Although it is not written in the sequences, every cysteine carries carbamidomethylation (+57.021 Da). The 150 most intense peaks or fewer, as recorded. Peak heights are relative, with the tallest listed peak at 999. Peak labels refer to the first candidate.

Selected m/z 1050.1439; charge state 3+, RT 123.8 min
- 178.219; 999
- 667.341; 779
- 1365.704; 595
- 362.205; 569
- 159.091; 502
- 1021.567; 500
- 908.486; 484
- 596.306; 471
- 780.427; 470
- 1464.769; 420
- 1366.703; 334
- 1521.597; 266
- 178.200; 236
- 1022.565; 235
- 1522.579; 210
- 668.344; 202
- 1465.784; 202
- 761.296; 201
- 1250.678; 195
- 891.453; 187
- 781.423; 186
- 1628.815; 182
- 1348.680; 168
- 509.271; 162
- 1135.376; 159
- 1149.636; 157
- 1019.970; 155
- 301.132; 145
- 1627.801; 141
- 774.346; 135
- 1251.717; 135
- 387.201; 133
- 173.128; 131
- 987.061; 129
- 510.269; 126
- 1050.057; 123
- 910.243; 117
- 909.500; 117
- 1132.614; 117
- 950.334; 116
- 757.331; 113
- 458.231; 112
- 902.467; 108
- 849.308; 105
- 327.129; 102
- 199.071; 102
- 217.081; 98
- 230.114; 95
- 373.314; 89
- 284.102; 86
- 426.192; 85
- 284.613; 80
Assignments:
  362.205 y3 +SQK
  509.271 y4 +F
  596.306 y5 +S
  667.341 y6 +A
  780.427 y7 +I
  908.486 y8 +Q
  1021.567 y9 +L
  1149.636 y10 +Q
  1250.678 y11 +T
  1365.704 y12 +D
  1464.769 y13 +V
  387.201 b3 +SLW
  774.346 b7
  1521.597 b14
  891.453 y8-NH3
  1132.614 y10-NH3
  1348.680 y12-NH3
  173.128 a2
  199.071 internal-DT-H2O
  217.081 internal-DT
  230.114 internal-TQ
  301.132 internal-WN
  159.091 Imm-W
  668.344 y6 M+1
  781.423 y7 M+1
  1022.565 y9 M+1
  1366.703 y12 M+1
  1465.784 y13 M+1
Possible sequences: {"SLWNGDTGECTDNAYVDTQLQIASFSQK": 0.99}
Calculated mass: 3147.4091 Da
Organism: Macaca mulatta
Measured neutral mass: 3147.410 Da

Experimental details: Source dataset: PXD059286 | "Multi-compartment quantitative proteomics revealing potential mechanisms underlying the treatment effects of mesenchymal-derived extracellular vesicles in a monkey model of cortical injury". The sample comes from Macaca mulatta. Cleaved with trypsin. Acquired on Orbitrap Fusion Lumos with HCD.